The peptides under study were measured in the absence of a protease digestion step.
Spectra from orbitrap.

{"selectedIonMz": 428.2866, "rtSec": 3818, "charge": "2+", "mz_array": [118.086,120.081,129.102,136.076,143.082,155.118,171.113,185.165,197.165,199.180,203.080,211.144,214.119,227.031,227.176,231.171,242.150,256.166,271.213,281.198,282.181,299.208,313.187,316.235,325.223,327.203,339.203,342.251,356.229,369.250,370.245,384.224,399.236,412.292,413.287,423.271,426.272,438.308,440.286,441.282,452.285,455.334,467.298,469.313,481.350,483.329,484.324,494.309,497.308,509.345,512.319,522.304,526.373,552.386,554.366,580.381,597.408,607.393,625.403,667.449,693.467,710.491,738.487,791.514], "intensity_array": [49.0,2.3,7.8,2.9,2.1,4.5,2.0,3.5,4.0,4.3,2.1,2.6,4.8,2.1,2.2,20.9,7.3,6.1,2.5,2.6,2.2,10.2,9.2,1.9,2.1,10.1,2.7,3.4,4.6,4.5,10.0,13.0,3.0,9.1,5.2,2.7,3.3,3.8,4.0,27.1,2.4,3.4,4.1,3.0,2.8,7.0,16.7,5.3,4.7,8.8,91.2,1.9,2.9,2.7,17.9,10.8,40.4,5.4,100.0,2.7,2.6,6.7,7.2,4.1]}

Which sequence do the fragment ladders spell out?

The 2+ precursor at m/z 428.2866 corresponds to a neutral mass of 854.559 Da.

In the b series, reading runs from the N-terminus and begins at a proton (1.007):
b? 299.208: +298.201 = an unresolved gap
b? 370.245: +71.037 = A
b? 441.282: +71.037 = A
b? 512.319: +71.037 = A
b? 625.403: +113.084 = L/I
b? 738.487: +113.084 = L/I
MH+ - H2O - last b ion: 99.07 = V

Result: <298.201>AAALLV, incomplete where a mass is shown. Each L may be isoleucine.

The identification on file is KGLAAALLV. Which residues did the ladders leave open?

- KGL: calculated 298.200, observed 298.201
Calculated mass 854.559 Da; observed 854.559 Da.

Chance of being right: 99%
Fragment assignments: [(118.09, "y1+"), (231.17, "y2+"), (299.21, "b3+"), (370.25, "b4+"), (441.28, "b5+"), (512.32, "b6+"), (625.40, "b7+"), (738.49, "b8+"), (281.20, "b3-H2O+"), (282.18, "b3-NH3+"), (423.27, "b5-H2O+"), (494.31, "b6-H2O+"), (607.39, "b7-H2O+"), (271.21, "a3+"), (342.25, "a4+"), (413.29, "a5+"), (484.32, "a6+"), (597.41, "a7+"), (710.49, "a8+"), (143.08, "int AA"), (171.11, "int GL"), (199.18, "int LL-CO"), (214.12, "int AAA"), (227.18, "int LL"), (242.15, "int GLA"), (256.17, "int LAA"), (313.19, "int GLAA"), (327.20, "int LAAA"), (369.25, "int AALL")]